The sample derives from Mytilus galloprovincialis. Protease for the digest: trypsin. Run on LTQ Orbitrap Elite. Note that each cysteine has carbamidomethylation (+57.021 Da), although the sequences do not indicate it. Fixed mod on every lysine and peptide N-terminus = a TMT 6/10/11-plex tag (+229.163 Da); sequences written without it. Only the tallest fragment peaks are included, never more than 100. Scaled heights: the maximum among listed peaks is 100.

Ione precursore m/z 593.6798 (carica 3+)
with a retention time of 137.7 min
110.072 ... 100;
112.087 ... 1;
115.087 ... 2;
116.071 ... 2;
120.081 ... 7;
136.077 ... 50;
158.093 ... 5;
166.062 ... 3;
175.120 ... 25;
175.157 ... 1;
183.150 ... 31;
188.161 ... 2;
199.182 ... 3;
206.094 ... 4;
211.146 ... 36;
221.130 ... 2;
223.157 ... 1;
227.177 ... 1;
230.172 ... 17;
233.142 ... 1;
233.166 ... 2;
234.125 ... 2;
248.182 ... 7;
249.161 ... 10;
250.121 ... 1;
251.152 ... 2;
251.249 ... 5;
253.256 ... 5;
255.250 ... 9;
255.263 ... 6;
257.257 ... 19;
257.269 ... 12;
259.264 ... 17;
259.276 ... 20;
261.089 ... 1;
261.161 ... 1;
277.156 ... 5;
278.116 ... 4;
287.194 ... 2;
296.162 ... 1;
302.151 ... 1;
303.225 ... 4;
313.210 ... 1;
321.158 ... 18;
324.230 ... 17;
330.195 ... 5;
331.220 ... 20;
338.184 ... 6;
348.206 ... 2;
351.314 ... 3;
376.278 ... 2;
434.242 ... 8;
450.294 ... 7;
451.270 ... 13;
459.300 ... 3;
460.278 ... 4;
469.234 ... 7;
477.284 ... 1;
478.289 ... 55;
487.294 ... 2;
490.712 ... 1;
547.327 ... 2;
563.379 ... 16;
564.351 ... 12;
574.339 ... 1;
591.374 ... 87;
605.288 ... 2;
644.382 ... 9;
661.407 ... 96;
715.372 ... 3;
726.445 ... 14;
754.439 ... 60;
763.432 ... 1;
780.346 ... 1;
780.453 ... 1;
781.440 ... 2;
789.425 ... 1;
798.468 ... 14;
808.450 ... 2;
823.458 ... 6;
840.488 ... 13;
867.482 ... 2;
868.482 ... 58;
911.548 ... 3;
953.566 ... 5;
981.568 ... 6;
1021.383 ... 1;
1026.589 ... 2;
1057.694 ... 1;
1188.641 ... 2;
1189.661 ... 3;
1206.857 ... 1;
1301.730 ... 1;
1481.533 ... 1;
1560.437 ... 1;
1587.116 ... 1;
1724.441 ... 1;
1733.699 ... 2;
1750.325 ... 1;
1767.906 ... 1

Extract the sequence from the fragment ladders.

The precursor has m/z 593.6798 and charge 3+, which gives a neutral mass of 1778.018 Da.

y ladder from the C-terminus, baseline water + proton = 19.018:
y1 175.120: +156.102 = R
y2 338.184: +163.064 = Y
y3 451.270: +113.086 = L/I
y4 564.351: +113.081 = L/I
y5 661.407: +97.056 = P
y6 798.468: +137.061 = H
y7 911.548: +113.080 = L/I
The last y ion falls 867.48 short of MH+, which corresponds to a stretch of undetermined residues

b ladder from the N-terminus, baseline proton = 1.007:
b1 331.220: +330.213 = T with the terminal +229.16
b2 478.289: +147.069 = F
b3 591.374: +113.085 = L/I
b4 754.439: +163.065 = Y
b5 868.482: +114.043 = N
b6 981.568: +113.086 = L/I

So the match is TFLYNIHPILYR, and its mass works out to 1778.008 Da. Caveat: nothing in these steps tells L from I.

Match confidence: confident, 99%
Peaks accounted for: 110.072 is imm. H, 112.087 is imm. R-17, 120.081 is imm. F, 136.077 is imm. Y, 158.093 is y1-17, 175.120 is y1, 183.150 is int(PI-28), 199.182 is int(IL-28), 211.146 is int(PI), 223.157 is int(IH-28), 227.177 is int(IL), 230.172 is tag ion, 233.166 is int(FL-28), 249.161 is int(LY-28), 250.121 is int(YN-28), 251.152 is int(IH), 261.161 is int(FL), 277.156 is int(LY), 278.116 is int(YN), 303.225 is a1, 321.158 is y2-17, 324.230 is int(PIL), 331.220 is b1, 338.184 is y2, 348.206 is int(IHP), 434.242 is y3-17, 450.294 is a2, 451.270 is y3, 460.278 is b2-18, 478.289 is b2, 487.294 is int(PILY), 547.327 is y4-17, 563.379 is a3, 564.351 is y4, 591.374 is b3, 644.382 is y5-17, 661.407 is y5, 726.445 is a4, 754.439 is b4, 781.440 is y6-17, 798.468 is y6, 840.488 is a5, 868.482 is b5, 911.548 is y7, 953.566 is a6, 981.568 is b6